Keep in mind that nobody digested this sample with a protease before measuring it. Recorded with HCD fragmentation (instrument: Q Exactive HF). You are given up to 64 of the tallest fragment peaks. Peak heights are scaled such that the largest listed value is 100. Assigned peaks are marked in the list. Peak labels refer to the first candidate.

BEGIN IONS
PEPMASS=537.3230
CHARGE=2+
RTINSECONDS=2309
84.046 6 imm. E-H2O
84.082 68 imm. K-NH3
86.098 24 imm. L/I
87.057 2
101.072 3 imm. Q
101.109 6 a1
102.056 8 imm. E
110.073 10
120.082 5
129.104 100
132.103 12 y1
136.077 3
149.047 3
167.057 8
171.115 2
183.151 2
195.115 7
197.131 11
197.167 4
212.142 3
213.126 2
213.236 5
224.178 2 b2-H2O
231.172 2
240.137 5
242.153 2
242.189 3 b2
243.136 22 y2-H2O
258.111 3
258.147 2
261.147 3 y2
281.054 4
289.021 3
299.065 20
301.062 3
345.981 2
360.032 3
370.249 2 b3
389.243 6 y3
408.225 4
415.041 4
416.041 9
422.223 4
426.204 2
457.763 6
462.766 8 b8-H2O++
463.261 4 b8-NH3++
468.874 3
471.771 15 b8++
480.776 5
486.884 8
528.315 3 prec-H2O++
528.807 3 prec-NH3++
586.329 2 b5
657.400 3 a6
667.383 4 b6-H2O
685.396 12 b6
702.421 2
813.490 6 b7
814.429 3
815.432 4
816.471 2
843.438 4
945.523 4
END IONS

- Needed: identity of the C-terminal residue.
  Leucine or isoleucine, L/I.

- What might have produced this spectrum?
  KLQESVKEI
Estimated probability: 90%